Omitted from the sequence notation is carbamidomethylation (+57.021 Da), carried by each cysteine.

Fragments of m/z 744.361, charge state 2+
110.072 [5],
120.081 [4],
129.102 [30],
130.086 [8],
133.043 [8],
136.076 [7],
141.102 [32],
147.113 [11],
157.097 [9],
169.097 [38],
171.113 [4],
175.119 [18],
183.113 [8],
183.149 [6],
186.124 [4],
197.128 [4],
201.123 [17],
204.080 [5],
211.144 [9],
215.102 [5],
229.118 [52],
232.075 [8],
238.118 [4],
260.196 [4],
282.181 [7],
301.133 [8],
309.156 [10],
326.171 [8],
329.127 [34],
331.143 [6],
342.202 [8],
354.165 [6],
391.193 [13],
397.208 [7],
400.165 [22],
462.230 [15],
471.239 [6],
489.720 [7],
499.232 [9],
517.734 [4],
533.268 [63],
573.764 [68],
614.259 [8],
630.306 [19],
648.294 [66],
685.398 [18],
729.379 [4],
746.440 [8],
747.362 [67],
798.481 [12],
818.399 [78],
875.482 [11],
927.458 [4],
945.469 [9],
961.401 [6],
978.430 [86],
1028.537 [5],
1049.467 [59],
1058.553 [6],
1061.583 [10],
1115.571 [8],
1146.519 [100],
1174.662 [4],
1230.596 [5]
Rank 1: LDLPACAVDAASER (0.99)
Modifications: only the fixed ones
Molecular formula: C61H102N18O23S
Monoisotopic mass: 1486.7086 Da
Protein: Beta-ureidopropionase (upb1, A0A8C4EA78)
Taxon: Dicentrarchus labrax
Residues the ladder does not order: L1-D2, S12-E13
Marked peaks:
ion	m/z
y11	1146.519
y9	978.430
y8	818.399
y11^2	573.764
y7	747.362
y6	648.294
y5	533.268
y10	1049.467
b2	229.118
internal PA	169.097
internal PAC	329.127
internal PA-CO	141.102
internal PACA	400.165
y12^2	630.306
y1	175.119
a2	201.123
y4	462.230
y3	391.193
internal PACAV	499.232
internal LP	211.144
internal PACAVD	614.259
internal AC	232.075
Imm-C(cam)	133.043
internal DLP	326.171
b3	342.202
internal LPA	282.181
internal DLPA	397.208
y9^2	489.720
internal LP-CO	183.149
internal CAV	331.143
y9-NH3	961.401
internal AC-CO	204.080
internal VD	215.102
internal AV	171.113

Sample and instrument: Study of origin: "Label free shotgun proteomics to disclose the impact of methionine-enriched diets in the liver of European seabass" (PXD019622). organism=Dicentrarchus labrax. Sample details: material: liver; time: 85 days of feeding. The proteins were cleaved with trypsin. MS used: Q Exactive.